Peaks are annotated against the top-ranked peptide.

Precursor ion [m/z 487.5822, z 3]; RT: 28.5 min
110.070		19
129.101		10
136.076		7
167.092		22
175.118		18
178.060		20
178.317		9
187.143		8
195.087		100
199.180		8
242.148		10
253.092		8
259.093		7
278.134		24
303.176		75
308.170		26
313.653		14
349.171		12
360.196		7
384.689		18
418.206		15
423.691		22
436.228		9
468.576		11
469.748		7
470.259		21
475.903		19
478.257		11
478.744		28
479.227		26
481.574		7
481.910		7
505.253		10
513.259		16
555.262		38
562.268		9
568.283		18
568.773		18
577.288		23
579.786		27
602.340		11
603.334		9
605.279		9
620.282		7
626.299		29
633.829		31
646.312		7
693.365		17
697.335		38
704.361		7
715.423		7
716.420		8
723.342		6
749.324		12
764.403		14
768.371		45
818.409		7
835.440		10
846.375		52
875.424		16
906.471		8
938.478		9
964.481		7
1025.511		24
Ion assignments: y1 (175.118), y2 (303.176), y3 (418.206), y4 (555.262), y4++ (278.134), y5 (626.299), y5++ (313.653), y6 (697.335), y6++ (349.171), y7 (768.371), y7++ (384.689), y9 (938.478), y10 (1025.511), y10++ (513.259), y11++ (577.288), y12++ (633.829), y13+++ (468.576), b2 (195.087), b3 (308.170), b4 (436.228), b7 (693.365), b8 (764.403), b9 (835.440), b10 (906.471), b12++ (579.786), y11-H2O++ (568.283), y11-NH3++ (568.773), b5-H2O (505.253), b6-H2O (562.268), b9-NH3 (818.409), a2 (167.092), p-H2O+++ (481.574), p-NH3+++ (481.910), internal-IQ (242.148), internal-HD (253.092), H immonium (110.070)
Peptide call: GHIQSGIAAAHDQR
ID confidence: near certain, 99%
PTMs: none
Calculated mass: 1459.7280 Da
Neutral mass: 1459.725 Da
Termini: one end was not made by the enzyme
Order taken from the database: G6-I7

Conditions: The study covers Yarrowia lipolytica and Rhodotorula toruloides. Experimental condition: strain: IFO0880; material: cells; method: label-free data-dependent acquisition, Orbitrap Fusion Lumos. Protease used: trypsin. MS2 fragmentation method: HCD.